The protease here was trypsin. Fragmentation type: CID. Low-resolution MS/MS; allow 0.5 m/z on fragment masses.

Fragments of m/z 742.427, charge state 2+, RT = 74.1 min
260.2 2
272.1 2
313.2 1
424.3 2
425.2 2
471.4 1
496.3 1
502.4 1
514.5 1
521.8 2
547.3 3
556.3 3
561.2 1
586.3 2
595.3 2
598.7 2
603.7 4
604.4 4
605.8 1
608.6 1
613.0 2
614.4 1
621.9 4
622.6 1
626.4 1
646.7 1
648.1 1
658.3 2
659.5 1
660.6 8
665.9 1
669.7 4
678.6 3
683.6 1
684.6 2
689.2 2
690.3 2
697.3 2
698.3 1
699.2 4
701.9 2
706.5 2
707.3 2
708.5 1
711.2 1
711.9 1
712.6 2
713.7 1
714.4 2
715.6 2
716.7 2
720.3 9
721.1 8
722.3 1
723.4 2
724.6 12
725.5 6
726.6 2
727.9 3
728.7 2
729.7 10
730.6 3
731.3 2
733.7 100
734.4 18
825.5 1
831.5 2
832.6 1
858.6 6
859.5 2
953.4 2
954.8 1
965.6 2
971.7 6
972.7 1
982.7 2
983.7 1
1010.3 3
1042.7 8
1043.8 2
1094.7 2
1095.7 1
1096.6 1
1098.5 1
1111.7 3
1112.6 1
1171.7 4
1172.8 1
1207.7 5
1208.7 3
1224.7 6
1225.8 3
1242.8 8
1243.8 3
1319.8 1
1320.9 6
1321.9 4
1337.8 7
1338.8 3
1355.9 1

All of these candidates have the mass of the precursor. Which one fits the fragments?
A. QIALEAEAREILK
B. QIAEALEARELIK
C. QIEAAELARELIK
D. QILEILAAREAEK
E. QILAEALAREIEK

B fits best. In terms of matched b and y ions, the counts are 20 for A, 23 for B, 18 for C, 8 for D and 11 for E.

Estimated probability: 99%
Assigned peaks: precursor-H2O^2 = 733.7, y6 = 729.7, y11 = 1242.8, y9 = 1042.7, y7 = 858.6, b11 = 1224.7, b12-NH3 = 1320.9, y8 = 971.7, b11-NH3 = 1207.7, b12-NH3 13C = 1321.9, y10 = 1171.7, y11^2 = 621.9, b10 = 1111.7, y11 13C = 1243.8, b11-NH3 13C = 1208.7, y12^2 = 678.6, y6 13C = 730.6, b10-NH3 = 1094.7, y9 13C = 1043.8, b4-H2O = 424.3, y7 13C = 859.5, y10 13C = 1172.8, y8 13C = 972.7, b10 13C = 1112.6, b10-NH3 13C = 1095.7